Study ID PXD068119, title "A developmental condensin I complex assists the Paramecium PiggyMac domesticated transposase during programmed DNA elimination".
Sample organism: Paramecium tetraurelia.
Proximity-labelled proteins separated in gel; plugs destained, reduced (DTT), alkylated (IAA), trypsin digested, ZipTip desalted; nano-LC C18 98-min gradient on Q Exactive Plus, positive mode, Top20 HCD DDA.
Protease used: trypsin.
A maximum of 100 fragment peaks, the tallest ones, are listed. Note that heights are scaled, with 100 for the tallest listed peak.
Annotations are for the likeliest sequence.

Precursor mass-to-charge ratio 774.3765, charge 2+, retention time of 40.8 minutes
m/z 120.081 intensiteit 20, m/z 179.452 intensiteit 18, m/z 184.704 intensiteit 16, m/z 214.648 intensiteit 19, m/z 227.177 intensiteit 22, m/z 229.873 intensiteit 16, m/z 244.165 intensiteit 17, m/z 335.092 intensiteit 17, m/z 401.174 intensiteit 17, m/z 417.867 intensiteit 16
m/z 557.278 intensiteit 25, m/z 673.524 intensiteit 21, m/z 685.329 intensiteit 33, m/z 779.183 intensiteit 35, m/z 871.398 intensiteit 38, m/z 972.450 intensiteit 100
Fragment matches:
- y6, 557.278
- y7 +Q, 685.329
- y9 +GE, 871.398
- y10 +T, 972.450
- b2 +IL, 227.177
- imm. F, 120.081
Likeliest peptide: ILDSFTGEQGGGNPR (prob. 0.90)
Molecular formula: C65H102N20O24; Error: +0.6 ppm; Bond coverage: 5 of 14; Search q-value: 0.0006; Neutral mass: 1546.738 Da; Residues the ladder does not order: D3-F5, G7-E8, G10-R15